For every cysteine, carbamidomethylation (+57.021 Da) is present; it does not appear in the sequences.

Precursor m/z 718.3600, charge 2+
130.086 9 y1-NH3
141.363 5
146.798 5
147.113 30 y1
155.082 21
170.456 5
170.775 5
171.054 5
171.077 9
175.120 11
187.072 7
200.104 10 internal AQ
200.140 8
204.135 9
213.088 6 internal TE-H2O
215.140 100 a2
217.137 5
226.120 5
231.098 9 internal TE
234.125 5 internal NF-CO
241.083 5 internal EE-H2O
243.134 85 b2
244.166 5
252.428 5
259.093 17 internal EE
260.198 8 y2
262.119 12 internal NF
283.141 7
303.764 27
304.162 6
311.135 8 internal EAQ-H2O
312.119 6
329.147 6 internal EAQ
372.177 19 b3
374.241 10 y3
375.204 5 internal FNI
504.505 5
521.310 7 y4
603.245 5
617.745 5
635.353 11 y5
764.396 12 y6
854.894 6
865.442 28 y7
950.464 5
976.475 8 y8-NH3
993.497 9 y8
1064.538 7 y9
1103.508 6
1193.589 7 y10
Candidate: LEEAQTENFNIK
Reliability: 0.99
Formula: C62H98N16O23 | Monoisotopic mass: 1434.6991 Da | Error: +4.4 ppm | Matched intensity: 70% | Bond coverage: 10 of 11 | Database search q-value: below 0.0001 | Protein: Early endosome antigen 1 (EEA1, A0A3Q2IC79) | Location: 185-196 | Taxon: Equus caballus | Observed mass: 1434.705 Da

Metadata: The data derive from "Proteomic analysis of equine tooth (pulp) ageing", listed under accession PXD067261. Sample: Equus caballus. Conditions of this sample: material: dental pulp of cheek tooth; extract: guanidine hydrochloride extract. Digest: trypsin. MS used: Q Exactive HF.